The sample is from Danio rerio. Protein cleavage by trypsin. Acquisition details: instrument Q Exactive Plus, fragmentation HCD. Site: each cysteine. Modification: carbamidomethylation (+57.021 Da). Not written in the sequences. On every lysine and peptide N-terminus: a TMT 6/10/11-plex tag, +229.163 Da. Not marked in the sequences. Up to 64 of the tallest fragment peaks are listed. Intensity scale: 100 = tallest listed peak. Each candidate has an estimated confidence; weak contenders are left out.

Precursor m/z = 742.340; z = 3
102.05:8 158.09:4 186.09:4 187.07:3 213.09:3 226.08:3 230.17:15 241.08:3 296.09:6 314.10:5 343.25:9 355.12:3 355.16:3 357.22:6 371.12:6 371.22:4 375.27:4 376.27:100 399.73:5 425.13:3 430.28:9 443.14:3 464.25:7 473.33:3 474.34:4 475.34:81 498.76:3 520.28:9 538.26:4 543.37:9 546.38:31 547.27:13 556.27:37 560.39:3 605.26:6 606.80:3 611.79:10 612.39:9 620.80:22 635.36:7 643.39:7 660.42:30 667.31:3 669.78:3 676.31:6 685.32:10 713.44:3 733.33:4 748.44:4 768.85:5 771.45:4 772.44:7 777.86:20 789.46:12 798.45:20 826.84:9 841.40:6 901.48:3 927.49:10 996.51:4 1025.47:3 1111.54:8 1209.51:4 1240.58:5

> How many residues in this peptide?
Number of residues: 15.

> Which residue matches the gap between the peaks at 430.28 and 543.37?
A gap of 113.09 fits leucine or isoleucine (L/I), residue mass 113.08.

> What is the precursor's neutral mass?
Computed: 2223.998 Da. Method: (m/z − 1.00728) × 3.

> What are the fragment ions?
y1 +K	376.27
y2 +V	475.34
y3 +A	546.38
y4 +N	660.42
y5 +E	789.46
b1 +L	343.25
b2 +S	430.28
b3 +L	543.37
b7	1025.47
y4-NH3	643.39
y5-H2O	771.45
y5-NH3	772.44
y6-NH3	901.48
b4-H3PO4	612.39
b6-H3PO4	798.45
b7-H3PO4	927.49
b9-H3PO4	1209.51
internal NA-CO	158.09
internal NA	186.09
internal EG	187.07
Imm-E	102.05
intact tag	230.17

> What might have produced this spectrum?
LSLS[Phospho]EGES[Phospho]DEENAVK, 99%

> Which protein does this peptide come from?
DNA helicase (atrx, A0A8M9QKH6), residues 949 to 963.

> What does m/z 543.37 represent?
m/z 543.37 is due to b3, that is, the first 3 residues (LSL), charge 1+.